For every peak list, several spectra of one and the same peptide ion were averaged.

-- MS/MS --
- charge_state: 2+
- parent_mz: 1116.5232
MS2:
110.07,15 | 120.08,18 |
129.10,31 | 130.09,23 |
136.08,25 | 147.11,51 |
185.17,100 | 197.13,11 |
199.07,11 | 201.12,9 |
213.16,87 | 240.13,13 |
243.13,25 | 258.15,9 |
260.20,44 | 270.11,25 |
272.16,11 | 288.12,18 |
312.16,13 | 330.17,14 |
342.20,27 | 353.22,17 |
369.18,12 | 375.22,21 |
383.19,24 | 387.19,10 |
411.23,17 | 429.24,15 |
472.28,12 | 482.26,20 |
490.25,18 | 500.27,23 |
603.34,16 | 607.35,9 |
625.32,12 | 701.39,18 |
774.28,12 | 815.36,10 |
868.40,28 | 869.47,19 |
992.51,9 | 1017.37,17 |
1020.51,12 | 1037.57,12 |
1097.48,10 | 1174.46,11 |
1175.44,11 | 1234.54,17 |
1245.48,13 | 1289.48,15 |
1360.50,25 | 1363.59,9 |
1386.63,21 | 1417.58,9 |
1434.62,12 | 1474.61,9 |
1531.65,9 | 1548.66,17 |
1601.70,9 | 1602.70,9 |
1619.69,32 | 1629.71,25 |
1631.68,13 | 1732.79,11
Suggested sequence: VLESAIANAEHNDGADIDDLK with a sodium ion in place of a proton (+21.982 Da); the site is not settled
Assignment confidence: very strong
Peaks accounted for:
110.07	imm. H
129.10	y1-H2O
130.09	y1-NH3
147.11	y1
185.17	a2
213.16	b2
243.13	int(LE)
260.20	y2
270.11	int(ESA-H2O)
272.16	int(SAI)
288.12	int(ESA)
312.16	int(LES-H2O)
330.17	int(LES)
342.20	b3
375.22	y3
411.23	b4-H2O
429.24	b4
472.28	a5
482.26	b5-H2O
490.25	y4
500.27	b5
603.34	y5
625.32	b12^2
815.36	b16^2
868.40	y8
869.47	b9
1097.48	y10
1234.54	y11
1363.59	y12
1417.58	y13-NH3
1434.62	y13
1548.66	y14
1601.70	y15-H2O
1602.70	y15-H2O iso1
1619.69	y15
1629.71	b16
1732.79	y16

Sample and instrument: Sampled organism(s): Escherichia coli. Acquired with HCD fragmentation.